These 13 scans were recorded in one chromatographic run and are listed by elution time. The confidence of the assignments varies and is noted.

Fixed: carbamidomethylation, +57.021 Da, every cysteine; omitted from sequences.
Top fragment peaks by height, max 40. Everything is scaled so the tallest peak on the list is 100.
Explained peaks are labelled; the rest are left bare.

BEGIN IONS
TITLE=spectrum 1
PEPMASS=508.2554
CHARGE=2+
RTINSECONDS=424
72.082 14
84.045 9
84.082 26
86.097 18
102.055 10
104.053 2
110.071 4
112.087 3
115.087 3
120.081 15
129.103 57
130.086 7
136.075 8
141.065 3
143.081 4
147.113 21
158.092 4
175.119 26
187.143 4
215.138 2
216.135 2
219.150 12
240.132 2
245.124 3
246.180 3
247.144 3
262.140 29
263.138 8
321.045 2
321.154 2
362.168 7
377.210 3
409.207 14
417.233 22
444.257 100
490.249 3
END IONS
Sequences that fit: none found
Neutral mass: 1014.496 Da

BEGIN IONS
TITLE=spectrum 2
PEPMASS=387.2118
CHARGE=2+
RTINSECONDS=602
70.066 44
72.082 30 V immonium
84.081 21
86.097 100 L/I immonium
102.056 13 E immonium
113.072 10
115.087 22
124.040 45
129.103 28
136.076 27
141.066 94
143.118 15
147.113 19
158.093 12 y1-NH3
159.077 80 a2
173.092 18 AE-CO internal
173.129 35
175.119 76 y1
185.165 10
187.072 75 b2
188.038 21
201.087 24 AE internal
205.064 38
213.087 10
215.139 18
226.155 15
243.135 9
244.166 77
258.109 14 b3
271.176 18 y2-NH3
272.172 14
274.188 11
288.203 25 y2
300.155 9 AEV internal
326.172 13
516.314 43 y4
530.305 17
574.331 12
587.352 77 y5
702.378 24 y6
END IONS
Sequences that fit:
1. ADAEVLR (85%)
2. another sequence or form (15%)
Error: +1.5 ppm
Organism: Mus musculus
Neutral mass: 772.409 Da
Order not fixed by the main ion series: E4-V5

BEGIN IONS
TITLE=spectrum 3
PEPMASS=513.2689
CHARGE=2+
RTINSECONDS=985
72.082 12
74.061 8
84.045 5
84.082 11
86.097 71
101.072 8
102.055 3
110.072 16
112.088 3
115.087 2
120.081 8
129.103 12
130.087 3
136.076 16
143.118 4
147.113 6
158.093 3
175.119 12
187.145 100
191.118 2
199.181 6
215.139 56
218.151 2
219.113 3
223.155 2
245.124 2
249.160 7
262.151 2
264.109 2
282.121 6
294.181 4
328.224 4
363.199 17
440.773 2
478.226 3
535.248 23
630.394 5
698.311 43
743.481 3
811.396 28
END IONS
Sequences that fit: none found
Neutral mass: 1024.523 Da

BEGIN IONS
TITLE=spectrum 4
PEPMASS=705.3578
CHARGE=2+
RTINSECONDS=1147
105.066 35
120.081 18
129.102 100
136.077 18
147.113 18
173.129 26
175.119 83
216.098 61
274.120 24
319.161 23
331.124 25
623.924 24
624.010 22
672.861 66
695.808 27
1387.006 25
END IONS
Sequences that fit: unassigned
Neutral mass: 1408.701 Da

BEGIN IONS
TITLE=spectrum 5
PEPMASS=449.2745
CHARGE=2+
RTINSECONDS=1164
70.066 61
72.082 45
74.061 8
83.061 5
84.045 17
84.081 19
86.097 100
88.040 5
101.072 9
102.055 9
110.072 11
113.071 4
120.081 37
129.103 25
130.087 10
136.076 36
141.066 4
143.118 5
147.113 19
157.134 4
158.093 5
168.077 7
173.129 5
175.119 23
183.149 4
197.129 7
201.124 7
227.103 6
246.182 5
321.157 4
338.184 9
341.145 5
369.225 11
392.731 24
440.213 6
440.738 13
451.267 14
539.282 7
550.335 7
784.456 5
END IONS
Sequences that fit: no peptide assigned
Neutral mass: 896.534 Da

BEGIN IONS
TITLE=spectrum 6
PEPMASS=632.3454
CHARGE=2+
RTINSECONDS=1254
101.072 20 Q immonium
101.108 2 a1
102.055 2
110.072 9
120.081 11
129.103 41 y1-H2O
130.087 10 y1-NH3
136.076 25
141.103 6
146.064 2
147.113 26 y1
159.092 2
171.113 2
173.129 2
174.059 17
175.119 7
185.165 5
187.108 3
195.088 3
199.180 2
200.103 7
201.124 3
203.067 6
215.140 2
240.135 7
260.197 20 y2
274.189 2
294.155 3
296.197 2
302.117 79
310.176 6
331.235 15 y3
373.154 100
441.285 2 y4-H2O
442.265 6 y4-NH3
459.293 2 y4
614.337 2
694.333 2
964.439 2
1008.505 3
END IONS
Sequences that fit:
1. KCSVSRSQALK (70%)
2. another sequence or form (30%)
Neutral mass: 1262.676 Da

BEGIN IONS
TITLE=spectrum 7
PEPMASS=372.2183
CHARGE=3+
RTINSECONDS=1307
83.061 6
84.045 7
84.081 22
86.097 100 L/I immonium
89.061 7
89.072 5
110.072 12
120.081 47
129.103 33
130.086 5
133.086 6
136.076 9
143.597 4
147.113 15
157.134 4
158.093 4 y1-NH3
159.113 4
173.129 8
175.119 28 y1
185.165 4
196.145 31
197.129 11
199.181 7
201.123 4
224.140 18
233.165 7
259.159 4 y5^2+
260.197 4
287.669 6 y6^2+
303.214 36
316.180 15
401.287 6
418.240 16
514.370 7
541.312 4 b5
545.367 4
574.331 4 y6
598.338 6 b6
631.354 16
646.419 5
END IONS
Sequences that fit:
1. LRVGDGSAALR (25%)
2. another sequence or form (75%)
Neutral mass: 1113.633 Da

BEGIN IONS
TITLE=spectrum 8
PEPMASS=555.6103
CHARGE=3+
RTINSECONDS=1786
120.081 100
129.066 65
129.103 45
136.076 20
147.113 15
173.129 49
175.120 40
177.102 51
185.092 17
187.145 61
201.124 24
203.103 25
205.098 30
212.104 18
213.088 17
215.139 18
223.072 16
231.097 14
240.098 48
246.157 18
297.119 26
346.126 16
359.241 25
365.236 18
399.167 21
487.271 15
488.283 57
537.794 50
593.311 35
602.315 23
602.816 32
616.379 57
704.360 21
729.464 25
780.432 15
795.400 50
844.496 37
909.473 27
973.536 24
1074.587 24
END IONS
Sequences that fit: no confident match
Neutral mass: 1663.809 Da

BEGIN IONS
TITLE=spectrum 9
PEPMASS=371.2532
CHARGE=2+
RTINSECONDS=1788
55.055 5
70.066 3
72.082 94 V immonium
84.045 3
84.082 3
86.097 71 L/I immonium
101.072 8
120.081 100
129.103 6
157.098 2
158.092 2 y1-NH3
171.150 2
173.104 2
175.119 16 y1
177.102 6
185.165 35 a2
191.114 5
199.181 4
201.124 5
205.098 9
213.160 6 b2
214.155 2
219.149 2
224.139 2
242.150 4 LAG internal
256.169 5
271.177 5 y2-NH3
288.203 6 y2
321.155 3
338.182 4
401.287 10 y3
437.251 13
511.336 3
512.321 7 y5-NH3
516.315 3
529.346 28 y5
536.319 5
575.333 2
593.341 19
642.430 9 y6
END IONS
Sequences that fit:
1. VLAGLIR (85%)
2. another sequence or form (15%)
Error: +1.3 ppm
Organism: Mus musculus
Neutral mass: 740.492 Da
Order not fixed by the main ion series: A3-G4

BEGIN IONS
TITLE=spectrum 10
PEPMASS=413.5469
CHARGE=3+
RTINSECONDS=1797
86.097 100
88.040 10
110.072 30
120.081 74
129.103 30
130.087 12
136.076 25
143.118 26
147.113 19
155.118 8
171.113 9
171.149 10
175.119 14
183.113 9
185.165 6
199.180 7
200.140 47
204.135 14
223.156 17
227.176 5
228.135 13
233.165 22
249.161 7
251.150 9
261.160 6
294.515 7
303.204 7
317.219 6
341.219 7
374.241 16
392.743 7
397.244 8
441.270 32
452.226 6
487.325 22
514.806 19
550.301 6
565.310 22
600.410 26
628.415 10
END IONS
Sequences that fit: unknown
Neutral mass: 1237.619 Da

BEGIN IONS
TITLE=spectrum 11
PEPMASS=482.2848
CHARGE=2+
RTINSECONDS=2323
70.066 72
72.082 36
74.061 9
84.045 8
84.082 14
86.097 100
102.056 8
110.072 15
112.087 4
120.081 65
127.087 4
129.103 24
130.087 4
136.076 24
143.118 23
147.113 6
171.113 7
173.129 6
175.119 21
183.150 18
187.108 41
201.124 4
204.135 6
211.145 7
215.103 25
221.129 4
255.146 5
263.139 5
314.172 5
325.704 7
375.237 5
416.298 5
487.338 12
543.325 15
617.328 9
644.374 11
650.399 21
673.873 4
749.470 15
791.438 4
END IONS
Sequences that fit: unidentified
Neutral mass: 962.555 Da

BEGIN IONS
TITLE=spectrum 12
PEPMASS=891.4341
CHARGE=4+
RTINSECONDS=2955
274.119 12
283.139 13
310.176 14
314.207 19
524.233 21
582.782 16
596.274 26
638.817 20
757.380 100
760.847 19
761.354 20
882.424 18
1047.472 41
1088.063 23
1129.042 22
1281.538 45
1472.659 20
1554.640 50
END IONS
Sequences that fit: unassigned
Neutral mass: 3561.707 Da

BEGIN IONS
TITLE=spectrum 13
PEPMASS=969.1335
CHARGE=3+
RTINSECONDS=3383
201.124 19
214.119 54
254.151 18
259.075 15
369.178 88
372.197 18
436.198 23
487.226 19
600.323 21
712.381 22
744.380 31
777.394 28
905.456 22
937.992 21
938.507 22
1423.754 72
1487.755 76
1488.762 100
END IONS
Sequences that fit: no confident match
Neutral mass: 2904.379 Da

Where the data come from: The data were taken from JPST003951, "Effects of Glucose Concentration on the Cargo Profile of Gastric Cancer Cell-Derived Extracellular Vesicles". Origin (species): Mus musculus. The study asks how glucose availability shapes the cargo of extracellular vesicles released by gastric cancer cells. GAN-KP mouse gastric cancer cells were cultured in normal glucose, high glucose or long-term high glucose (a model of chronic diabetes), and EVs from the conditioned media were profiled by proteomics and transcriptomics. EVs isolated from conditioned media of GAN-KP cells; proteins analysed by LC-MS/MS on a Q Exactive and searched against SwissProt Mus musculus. Sample conditions: strain: GAN-KP gastric cancer cells; material: extracellular vesicles from conditioned medium. Enzymatic digestion was performed using trypsin. The instrument in this experiment was Q Exactive.